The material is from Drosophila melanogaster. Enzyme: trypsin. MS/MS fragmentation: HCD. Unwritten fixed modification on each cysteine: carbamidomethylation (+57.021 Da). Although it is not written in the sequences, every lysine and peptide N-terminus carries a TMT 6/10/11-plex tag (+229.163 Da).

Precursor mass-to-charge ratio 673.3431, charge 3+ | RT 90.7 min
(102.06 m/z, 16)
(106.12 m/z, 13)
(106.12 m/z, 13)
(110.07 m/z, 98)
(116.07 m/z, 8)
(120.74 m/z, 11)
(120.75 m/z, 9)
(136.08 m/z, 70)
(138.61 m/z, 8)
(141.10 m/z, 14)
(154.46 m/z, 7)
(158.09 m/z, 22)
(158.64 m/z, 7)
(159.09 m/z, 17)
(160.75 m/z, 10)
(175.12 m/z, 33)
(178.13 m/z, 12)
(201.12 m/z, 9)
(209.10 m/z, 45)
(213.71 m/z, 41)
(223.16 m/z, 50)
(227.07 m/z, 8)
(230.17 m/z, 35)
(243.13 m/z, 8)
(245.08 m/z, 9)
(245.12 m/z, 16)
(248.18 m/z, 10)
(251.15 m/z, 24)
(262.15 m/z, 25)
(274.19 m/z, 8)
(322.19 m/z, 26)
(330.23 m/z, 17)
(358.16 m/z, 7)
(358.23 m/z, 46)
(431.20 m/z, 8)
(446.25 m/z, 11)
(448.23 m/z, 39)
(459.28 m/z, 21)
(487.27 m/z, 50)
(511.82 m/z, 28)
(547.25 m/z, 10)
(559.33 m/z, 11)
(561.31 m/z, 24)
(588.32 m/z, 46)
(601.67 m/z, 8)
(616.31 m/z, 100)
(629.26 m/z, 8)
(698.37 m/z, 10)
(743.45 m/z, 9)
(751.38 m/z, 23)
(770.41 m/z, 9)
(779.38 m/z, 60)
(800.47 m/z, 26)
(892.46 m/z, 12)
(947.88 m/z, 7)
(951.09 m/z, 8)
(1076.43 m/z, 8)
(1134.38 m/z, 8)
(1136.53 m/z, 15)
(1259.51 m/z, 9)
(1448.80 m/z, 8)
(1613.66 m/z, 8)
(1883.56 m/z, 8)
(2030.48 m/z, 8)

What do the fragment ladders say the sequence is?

Precursor record: m/z 673.3431 | charge 3+ | neutral mass 2017.007 Da.

y ladder from the C-terminus, baseline water + proton = 19.018:
y1 175.12: +156.10 = R
y2 262.15: +87.03 = S
y3 448.23: +186.08 = W
y4 561.31: +113.08 = L/I
y5 698.37: +137.06 = H
Mass difference, last y ion to MH+: 1319.64 = a gap (residues unknown)

In the b series, reading runs from the N-terminus and begins at a proton (1.007):
b1 358.23: +357.22 = Q with the terminal +229.16
b2 487.27: +129.04 = E
b3 616.31: +129.04 = E
b4 779.38: +163.07 = Y
b5 892.46: +113.08 = L/I
b7 1136.53: +244.07 = maybe D + E, or M(+15.99) + P; order not shown

b 1136.53 plus y 698.37 differs from the neutral mass plus two protons by 184.12 = maybe A + L/I; order not shown

From these steps alone: QEEYL[244.07][184.12]HLWSR. L stands for leucine or isoleucine, which have the same mass.

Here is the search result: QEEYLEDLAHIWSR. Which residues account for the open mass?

ED weighs 244.070, for the gap of 244.07.
LA weighs 184.121, for the gap of 184.12.
Whole peptide: calculated 2017.011 Da, measured 2017.007.

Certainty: 0.99
What each peak is: 102.06 Imm-E, 110.07 Imm-H, 136.08 Imm-Y, 158.09 y1-NH3, 159.09 Imm-W, 175.12 y1, 209.10 internal AH, 223.16 internal HI-CO, 227.07 internal ED-H2O, 230.17 tag ion, 243.13 internal LE, 245.08 internal ED, 245.12 y2-NH3, 251.15 internal HI, 262.15 y2, 322.19 internal LAH, 330.23 a1, 358.16 internal LED, 358.23 b1, 431.20 y3-NH3, 448.23 y3, 459.28 a2, 487.27 b2, 561.31 y4, 588.32 a3, 616.31 b3, 698.37 y5, 751.38 a4, 779.38 b4, 892.46 b5, 1136.53 b7